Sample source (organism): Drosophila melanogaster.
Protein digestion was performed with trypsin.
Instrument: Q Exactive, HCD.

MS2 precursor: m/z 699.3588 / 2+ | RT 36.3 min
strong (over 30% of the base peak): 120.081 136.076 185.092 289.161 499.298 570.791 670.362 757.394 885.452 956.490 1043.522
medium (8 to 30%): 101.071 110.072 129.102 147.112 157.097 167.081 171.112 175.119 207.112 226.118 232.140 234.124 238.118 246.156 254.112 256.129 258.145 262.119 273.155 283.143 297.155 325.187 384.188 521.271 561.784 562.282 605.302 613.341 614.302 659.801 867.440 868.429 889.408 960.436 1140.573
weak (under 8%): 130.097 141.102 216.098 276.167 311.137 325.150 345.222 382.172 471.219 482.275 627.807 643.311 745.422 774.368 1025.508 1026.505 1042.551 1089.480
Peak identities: 175.119 (y1 +R) | 232.140 (y2 +G) | 289.161 (y3 +G) | 499.298 (y5 +PL) | 613.341 (y6 +N) | 670.362 (y7 +G) | 757.394 (y8 +S) | 885.452 (y9 +Q) | 956.490 (y10 +A) | 1043.522 (y11 +S) | 1140.573 (y12 +P) | 570.791 (y12^2+) | 614.302 (y13^2+ +S) | 171.112 (b2 +LG) | 258.145 (b3 +S) | 482.275 (y5-NH3) | 867.440 (y9-H2O) | 868.429 (y9-NH3) | 1025.508 (y11-H2O) | 561.784 (y12-H2O^2+) | 562.282 (y12-NH3^2+) | 605.302 (y13-H2O^2+) | 157.097 (internal SP-CO) | 167.081 (internal SP-H2O) | 185.092 (internal SP) | 216.098 (internal QS) | 238.118 (internal PSA-H2O) | 256.129 (internal PSA) | 325.187 (internal NPL) | 384.188 (internal PSAQ) | 471.219 (internal PSAQS) | 101.071 (Q immonium) | 1026.505 (y11-H2O isotope)
Plausible peptides:
#1 LGSPSAQSGNPLGGR 99%
Precursor mass error: -2.0 ppm
Explained intensity: 70%
Cleavages seen: 12 of 14
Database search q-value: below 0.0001
Organism: Drosophila melanogaster
Precursor neutral mass: 1396.703 Da
Order not fixed by the main ion series: L1-G2, P11-L12